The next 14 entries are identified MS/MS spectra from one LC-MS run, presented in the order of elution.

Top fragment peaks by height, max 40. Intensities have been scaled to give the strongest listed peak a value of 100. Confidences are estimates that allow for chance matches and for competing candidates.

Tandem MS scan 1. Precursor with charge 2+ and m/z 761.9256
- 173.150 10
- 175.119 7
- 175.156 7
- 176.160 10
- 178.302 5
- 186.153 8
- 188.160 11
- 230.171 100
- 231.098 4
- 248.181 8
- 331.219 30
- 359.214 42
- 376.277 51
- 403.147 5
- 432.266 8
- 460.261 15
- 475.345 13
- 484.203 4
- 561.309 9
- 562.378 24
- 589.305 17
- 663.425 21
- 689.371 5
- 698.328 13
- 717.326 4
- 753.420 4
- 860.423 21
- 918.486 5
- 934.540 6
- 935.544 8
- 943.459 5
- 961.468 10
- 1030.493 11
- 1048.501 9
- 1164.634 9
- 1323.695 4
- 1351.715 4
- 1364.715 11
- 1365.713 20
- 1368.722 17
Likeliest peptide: [TMT6plex]-ETEGDVTSVK[TMT6plex]
Confidence in the match: 0.99
PTMs: a TMT 6/10/11-plex tag on the N-terminus and a TMT 6/10/11-plex tag on K10
Precursor neutral mass: 1521.837 Da
Peak annotations:
ion	m/z
whole tag	230.171
y1	376.277
b1	359.214
a1	331.219
y3	562.378
b6	860.423
y4	663.425
b3	589.305
b2	460.261
y2	475.345
b8-18	1030.493
b7	961.468
y9	1164.634
b8	1048.501
a3	561.309
a2	432.266
y7	934.540
b7-18	943.459
TEGD internal	403.147
TE internal	231.098

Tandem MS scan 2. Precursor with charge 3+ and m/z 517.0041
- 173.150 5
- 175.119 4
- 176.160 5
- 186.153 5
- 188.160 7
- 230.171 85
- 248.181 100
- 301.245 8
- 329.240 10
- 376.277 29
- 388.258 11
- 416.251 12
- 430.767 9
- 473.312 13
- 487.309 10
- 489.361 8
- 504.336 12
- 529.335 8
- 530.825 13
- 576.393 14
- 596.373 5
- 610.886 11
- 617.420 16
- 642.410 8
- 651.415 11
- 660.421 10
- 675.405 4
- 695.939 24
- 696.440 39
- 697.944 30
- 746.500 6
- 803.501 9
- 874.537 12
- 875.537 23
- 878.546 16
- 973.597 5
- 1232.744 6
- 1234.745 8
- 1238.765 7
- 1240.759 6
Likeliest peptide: [TMT6plex]-WLALFLSLK[TMT6plex]
Confidence in the match: 0.90
PTMs: a TMT 6/10/11-plex tag on the N-terminus and a TMT 6/10/11-plex tag on K9
Precursor neutral mass: 1547.990 Da
Peak annotations:
ion	m/z
whole tag	230.171
y1	376.277
y3	576.393
b1	416.251
a1	388.258
b2	529.335
y2	489.361

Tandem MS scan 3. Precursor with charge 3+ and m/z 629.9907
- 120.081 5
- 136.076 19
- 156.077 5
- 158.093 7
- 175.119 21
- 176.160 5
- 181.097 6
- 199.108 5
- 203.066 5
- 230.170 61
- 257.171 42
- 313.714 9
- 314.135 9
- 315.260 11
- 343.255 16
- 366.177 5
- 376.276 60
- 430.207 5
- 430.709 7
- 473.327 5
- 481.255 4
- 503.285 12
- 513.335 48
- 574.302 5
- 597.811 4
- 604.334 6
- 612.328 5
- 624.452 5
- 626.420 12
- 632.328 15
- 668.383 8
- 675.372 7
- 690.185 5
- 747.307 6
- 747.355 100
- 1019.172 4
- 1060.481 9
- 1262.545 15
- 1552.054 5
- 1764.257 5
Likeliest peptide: [TMT6plex]-IC[Carbamidomethyl]EDPTDSDLHK[TMT6plex]
Confidence in the match: 0.99
PTMs: a TMT 6/10/11-plex tag on the N-terminus, carbamidomethylation on C2 and a TMT 6/10/11-plex tag on K12
Precursor neutral mass: 1886.950 Da
Peak annotations:
ion	m/z
b4	747.355
whole tag	230.170
y1	376.276
y2	513.335
y2(2+)	257.171
b1	343.255
b3	632.328
b9	1262.545
b2	503.285
y3	626.420
a1	315.260
y3(2+)	313.714
b7	1060.481
DPT internal	314.135
a3	604.334
PT-18 internal	181.097
DS internal	203.066
PT internal	199.108
DLH internal	366.177

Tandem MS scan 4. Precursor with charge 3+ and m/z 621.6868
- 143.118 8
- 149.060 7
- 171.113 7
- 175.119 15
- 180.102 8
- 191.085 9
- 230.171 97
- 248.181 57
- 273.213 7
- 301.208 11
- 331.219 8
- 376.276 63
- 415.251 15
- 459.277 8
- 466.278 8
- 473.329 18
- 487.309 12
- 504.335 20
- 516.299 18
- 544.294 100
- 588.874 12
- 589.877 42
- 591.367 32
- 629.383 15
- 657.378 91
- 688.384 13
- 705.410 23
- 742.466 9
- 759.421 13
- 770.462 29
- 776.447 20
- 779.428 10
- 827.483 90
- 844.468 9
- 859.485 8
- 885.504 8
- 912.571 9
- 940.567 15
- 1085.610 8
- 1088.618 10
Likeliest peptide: [TMT6plex]-GQELIGLM[Oxidation]ANSQK[TMT6plex]
Confidence in the match: 0.99
PTMs: a TMT 6/10/11-plex tag on the N-terminus, oxidation on M8 and a TMT 6/10/11-plex tag on K13
Precursor neutral mass: 1862.039 Da
Peak annotations:
ion	m/z
b3	544.294
whole tag	230.171
b4	657.378
b6	827.483
y1	376.276
y3	591.367
b5	770.462
y4	705.410
y2	504.335
y5	776.447
a3	516.299
b7	940.567
b2	415.251
a4	629.383
y5-17	759.421
y4-17	688.384
y2-17	487.309
a7	912.571
a5	742.466
IG-28 internal	143.118
y6-64	859.485
IG internal	171.113

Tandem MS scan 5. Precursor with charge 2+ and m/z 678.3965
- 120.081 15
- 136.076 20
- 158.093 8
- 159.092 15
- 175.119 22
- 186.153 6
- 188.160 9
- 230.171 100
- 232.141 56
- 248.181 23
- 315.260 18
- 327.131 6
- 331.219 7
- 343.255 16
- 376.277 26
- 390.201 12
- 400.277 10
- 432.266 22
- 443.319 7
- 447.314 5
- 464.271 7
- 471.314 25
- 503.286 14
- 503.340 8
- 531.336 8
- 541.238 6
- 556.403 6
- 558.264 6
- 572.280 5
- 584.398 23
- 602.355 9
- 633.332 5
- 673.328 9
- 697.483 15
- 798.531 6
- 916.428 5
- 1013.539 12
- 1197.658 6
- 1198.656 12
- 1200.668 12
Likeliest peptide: [TMT6plex]-LGAILTPNDGR
Confidence in the match: 0.99
PTMs: a TMT 6/10/11-plex tag on the N-terminus
Precursor neutral mass: 1354.778 Da
Peak annotations:
ion	m/z
whole tag	230.171
y2	232.141
b3	471.314
b4	584.398
y1	175.119
a1	315.260
b1	343.255
b5	697.483
y10	1013.539
b2	400.277
y1-17	158.093
a3	443.319
a4	556.403
b6	798.531
y5	558.264
y5-17	541.238
PND internal	327.131

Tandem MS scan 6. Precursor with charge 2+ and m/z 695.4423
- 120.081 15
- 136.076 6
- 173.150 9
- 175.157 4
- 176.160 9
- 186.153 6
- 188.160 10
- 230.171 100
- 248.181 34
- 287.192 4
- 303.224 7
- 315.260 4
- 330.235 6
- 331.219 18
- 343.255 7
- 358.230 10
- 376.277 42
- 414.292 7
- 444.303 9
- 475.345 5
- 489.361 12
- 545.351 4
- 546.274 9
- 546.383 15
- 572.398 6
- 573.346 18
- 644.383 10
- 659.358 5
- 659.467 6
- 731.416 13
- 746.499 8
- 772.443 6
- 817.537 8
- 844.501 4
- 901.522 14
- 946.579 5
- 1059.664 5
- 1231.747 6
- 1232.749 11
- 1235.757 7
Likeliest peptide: [TMT6plex]-TLEASLGLK[TMT6plex]
Confidence in the match: 0.99
PTMs: a TMT 6/10/11-plex tag on the N-terminus and a TMT 6/10/11-plex tag on K9
Precursor neutral mass: 1388.870 Da
Peak annotations:
ion	m/z
whole tag	230.171
y1	376.277
b3	573.346
b1	331.219
y3	546.383
b7	901.522
b5	731.416
y2	489.361
b4	644.383
b2	444.303
y5	746.499
y6	817.537
a1	303.224
y4	659.467
y4(2+)	330.235
y8	1059.664
y7	946.579
a3	545.351
b6	844.501

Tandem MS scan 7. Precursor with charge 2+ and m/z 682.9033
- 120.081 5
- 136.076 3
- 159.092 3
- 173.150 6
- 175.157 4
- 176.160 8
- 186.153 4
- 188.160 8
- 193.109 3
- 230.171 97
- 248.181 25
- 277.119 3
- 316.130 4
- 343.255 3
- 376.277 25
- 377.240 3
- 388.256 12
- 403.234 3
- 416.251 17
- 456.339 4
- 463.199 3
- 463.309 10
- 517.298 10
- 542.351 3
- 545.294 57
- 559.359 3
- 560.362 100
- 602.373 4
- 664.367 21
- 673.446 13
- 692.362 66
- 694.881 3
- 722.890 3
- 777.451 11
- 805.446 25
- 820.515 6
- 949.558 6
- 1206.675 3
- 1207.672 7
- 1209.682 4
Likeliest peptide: [TMT6plex]-WEFIPSK[TMT6plex]
Confidence in the match: 0.99
PTMs: a TMT 6/10/11-plex tag on the N-terminus and a TMT 6/10/11-plex tag on K7
Precursor neutral mass: 1363.792 Da
Peak annotations:
ion	m/z
y3	560.362
whole tag	230.171
b3	692.362
b2	545.294
y1	376.277
b4	805.446
a3	664.367
b1	416.251
y4	673.446
a1	388.256
a4	777.451
a2	517.298
y2	463.309
y5	820.515
y6	949.558
imm F	120.081
y3-18	542.351
imm W	159.092
EF internal	277.119

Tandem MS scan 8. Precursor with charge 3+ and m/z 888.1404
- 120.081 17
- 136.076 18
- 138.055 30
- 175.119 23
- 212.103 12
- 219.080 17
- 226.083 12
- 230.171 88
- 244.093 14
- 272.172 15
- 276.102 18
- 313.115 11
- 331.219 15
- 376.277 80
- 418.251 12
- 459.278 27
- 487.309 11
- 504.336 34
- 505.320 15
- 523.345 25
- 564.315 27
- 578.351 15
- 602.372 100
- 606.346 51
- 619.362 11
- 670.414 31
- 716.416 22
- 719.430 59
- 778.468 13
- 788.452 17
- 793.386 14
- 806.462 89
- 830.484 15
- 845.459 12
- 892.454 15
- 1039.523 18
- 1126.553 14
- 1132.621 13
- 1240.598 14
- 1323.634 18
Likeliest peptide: [TMT6plex]-TQFLSPTQNESLLEENPEK[TMT6plex]
Confidence in the match: 0.99
PTMs: a TMT 6/10/11-plex tag on the N-terminus and a TMT 6/10/11-plex tag on K19
Precursor neutral mass: 2661.399 Da
Peak annotations:
ion	m/z
y3	602.372
b5	806.462
whole tag	230.171
y1	376.277
b4	719.430
b3	606.346
b2	459.278
y4	716.416
imm F	120.081
b5-18	788.452
a3	578.351
y2	505.320
b1	331.219
NE internal	244.093
b8	1132.621
a5	778.468
NP internal	212.103
y5	845.459
NE-18 internal	226.083
y2-18	487.309

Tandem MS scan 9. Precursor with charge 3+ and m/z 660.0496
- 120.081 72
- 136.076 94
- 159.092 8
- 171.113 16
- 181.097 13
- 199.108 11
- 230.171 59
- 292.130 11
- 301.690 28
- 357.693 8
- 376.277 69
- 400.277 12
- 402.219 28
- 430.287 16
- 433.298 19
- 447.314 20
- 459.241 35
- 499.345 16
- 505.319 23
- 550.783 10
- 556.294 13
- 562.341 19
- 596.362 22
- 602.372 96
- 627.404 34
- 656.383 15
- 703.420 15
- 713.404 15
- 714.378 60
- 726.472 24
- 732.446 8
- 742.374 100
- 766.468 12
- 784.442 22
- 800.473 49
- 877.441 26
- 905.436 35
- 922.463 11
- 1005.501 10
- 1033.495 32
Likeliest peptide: [TMT6plex]-ISPEQIDTVGIYGK[TMT6plex]
Confidence in the match: 0.99
PTMs: a TMT 6/10/11-plex tag on the N-terminus and a TMT 6/10/11-plex tag on K14
Precursor neutral mass: 1977.127 Da
Peak annotations:
ion	m/z
imm Y	136.076
y1	376.277
whole tag	230.171
y3	596.362
b5	784.442
y2	433.298
b2	430.287
a3	499.345
b4	656.383
y5	766.468
Probable co-eluting peptide: [TMT6plex]-GDGPWYQFPTPEK[TMT6plex] [z=3] - b2 402.219, b3 459.241, y2 505.319, b4 556.294, y3 602.372, y4 703.420, b5 742.374, y5 800.473, b6 905.436, b7 1033.495

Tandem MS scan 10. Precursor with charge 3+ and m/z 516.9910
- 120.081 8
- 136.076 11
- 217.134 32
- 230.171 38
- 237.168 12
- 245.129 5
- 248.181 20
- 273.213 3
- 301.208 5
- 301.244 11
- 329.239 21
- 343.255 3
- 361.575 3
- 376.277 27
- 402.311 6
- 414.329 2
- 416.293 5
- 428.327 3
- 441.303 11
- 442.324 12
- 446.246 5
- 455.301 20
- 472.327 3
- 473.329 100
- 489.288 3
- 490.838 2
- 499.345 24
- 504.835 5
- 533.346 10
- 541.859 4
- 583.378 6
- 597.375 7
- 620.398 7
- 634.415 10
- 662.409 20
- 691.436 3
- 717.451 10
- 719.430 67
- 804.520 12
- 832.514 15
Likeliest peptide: [TMT6plex]-VIGYGLPFPK[TMT6plex]
Confidence in the match: 0.99
PTMs: a TMT 6/10/11-plex tag on the N-terminus and a TMT 6/10/11-plex tag on K10
Precursor neutral mass: 1547.951 Da
Peak annotations:
ion	m/z
y2	473.329
b5	719.430
whole tag	230.171
PF-28 internal	217.134
y1	376.277
b3	499.345
b1	329.239
b4	662.409
b6	832.514
b2	442.324
y2(2+)	237.168
a6	804.520
imm Y	136.076
a1	301.244
a4	634.415
y4	717.451
imm F	120.081
y3	620.398
PF internal	245.129
a5	691.436
a2	414.329

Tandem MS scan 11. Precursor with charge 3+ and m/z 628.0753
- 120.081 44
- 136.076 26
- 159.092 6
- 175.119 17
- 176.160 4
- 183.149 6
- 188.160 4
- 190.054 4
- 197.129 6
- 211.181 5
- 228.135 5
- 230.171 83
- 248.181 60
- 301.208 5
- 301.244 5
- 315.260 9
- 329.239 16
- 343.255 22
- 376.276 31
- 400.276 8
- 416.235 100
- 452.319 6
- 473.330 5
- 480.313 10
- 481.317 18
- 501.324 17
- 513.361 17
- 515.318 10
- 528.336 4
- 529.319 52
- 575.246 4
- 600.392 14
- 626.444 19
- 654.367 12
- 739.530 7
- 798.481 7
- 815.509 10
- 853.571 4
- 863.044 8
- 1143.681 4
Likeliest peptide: [TMT6plex]-GLLIINTLPWK[TMT6plex]R
Confidence in the match: 0.98
PTMs: a TMT 6/10/11-plex tag on the N-terminus and a TMT 6/10/11-plex tag on K11
Precursor neutral mass: 1881.204 Da
Peak annotations:
ion	m/z
whole tag	230.171
b4	626.444
y1	175.119
b3	513.361
y4	815.509
b2	400.276
y4-17	798.481
b5	739.530
imm W	159.092
b6	853.571
y7	1143.681

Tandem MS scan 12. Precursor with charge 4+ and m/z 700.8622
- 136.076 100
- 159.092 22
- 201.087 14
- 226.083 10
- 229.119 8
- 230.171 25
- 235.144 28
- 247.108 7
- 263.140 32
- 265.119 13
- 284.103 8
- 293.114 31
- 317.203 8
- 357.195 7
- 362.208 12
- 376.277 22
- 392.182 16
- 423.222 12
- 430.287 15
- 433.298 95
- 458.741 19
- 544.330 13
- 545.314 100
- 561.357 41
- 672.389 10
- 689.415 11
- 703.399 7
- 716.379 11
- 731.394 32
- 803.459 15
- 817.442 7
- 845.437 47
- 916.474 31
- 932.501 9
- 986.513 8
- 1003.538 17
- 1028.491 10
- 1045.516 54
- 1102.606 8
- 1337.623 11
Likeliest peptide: [TMT6plex]-SLDWNAEYEVYVVAENQQGK[TMT6plex]
Confidence in the match: 0.99
PTMs: a TMT 6/10/11-plex tag on the N-terminus and a TMT 6/10/11-plex tag on K20
Precursor neutral mass: 2799.420 Da
Peak annotations:
ion	m/z
imm Y	136.076
b3	545.314
y2	433.298
b7	1045.516
b5	845.437
y3	561.357
VY internal	263.140
b4	731.394
EY internal	293.114
b6	916.474
VY-28 internal	235.144
whole tag	230.171
imm W	159.092
y1	376.277
y7	1003.538
YEV internal	392.182
y5	803.459
b2	430.287
AE internal	201.087
EY-28 internal	265.119
y3-17	544.330
VYV internal	362.208
y4	689.415
b9	1337.623
y4-17	672.389
b7-17	1028.491
y6	932.501
y8	1102.606
b1	317.203
LD internal	229.119
y7-17	986.513
a5	817.442
a4	703.399

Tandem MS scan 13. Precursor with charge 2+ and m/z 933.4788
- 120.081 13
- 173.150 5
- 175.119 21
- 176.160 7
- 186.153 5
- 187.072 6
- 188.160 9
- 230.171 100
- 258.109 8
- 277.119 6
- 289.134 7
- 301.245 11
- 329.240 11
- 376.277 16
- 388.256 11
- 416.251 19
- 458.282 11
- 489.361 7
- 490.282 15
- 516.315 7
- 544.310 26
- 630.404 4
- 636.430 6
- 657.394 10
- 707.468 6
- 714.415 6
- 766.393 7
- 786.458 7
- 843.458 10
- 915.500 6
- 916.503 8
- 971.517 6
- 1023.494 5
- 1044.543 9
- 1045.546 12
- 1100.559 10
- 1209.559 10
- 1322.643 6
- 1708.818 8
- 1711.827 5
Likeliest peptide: [TMT6plex]-WQIGEQEFEALMR
Confidence in the match: 0.99
PTMs: a TMT 6/10/11-plex tag on the N-terminus
Precursor neutral mass: 1864.943 Da
Peak annotations:
ion	m/z
whole tag	230.171
b2	544.310
y1	175.119
b1	416.251
y4	490.282
imm F	120.081
a1	388.256
b3	657.394
b7	1100.559
b5	843.458
y10	1209.559
EQ internal	258.109
y6	766.393
y2-17	289.134
a2	516.315
y11	1322.643
b4	714.415
EF internal	277.119
b6	971.517
GE internal	187.072
y8	1023.494
Probable co-eluting peptide: [TMT6plex]-VESLQEEIAFLK[TMT6plex] [z=2] - y1 376.277, b2 458.282, y2 489.361, y3 636.430, y4 707.468, b5 786.458, b6 915.500, b7 1044.543

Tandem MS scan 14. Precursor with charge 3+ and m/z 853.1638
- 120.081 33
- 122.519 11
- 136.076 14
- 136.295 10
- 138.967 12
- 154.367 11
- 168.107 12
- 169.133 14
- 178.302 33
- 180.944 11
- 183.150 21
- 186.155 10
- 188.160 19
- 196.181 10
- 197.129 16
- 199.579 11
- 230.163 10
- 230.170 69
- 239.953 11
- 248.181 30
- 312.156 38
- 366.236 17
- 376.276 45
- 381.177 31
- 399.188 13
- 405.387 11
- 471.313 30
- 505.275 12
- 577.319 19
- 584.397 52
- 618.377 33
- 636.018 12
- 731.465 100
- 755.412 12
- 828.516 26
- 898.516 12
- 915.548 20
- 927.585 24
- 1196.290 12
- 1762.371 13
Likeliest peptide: [TMT6plex]-IQIFPVDSAIDTISPLNQK[TMT6plex]
Confidence in the match: 0.99
PTMs: a TMT 6/10/11-plex tag on the N-terminus and a TMT 6/10/11-plex tag on K19
Precursor neutral mass: 2556.470 Da
Peak annotations:
ion	m/z
b4	731.465
whole tag	230.170
b3	584.397
y1	376.276
PVD internal	312.156
imm F	120.081
y3	618.377
b2	471.313
b5	828.516
b6	927.585
y6	915.548
y4(2+)	366.236
PV internal	197.129
PV-28 internal	169.133
PVDS internal	399.188
y6-17	898.516

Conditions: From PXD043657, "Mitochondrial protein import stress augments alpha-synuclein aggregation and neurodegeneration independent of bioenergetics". Organism of origin: Mus musculus. Experimental condition: material: spinal cord, Triton X-100 insoluble fraction; extract: 0.5% Triton X-100 insoluble fraction. The protease used was trypsin. The mass spectrometer was Orbitrap Fusion Lumos.